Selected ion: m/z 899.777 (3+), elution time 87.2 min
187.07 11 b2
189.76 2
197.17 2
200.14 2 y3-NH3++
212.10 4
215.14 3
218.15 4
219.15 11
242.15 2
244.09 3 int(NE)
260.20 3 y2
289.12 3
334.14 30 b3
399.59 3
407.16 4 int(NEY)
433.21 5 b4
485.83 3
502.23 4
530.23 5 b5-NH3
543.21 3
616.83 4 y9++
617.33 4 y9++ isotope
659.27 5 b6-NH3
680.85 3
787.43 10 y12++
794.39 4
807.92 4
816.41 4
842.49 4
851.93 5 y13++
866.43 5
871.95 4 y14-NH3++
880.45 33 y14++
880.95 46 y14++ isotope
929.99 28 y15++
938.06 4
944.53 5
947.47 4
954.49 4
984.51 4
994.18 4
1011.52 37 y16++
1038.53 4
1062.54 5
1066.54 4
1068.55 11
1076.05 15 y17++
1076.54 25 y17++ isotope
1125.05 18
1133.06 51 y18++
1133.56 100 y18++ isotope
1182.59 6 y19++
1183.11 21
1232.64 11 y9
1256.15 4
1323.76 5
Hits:
- GEFVNEYVGELIDEEEC[Carbamidomethyl]RLRIK	firm, 99%
PTMs: carbamidomethylation on C17
Calculated mass: 2696.3116 Da
Explained intensity: 73%
Bond coverage: 11 of 21
Residues the ladder does not order: G1-E2, L11-D13, E14-R20, I21-K22

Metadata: Derived from Homo sapiens. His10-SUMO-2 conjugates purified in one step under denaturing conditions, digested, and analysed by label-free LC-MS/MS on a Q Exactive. Sample conditions: strain: U2OS; treatment: hydroxyurea; time: 24 h; extract: His10-SUMO-2 conjugate purification (denaturing). The sample was digested using trypsin. The technique used to fragment the peptides was HCD.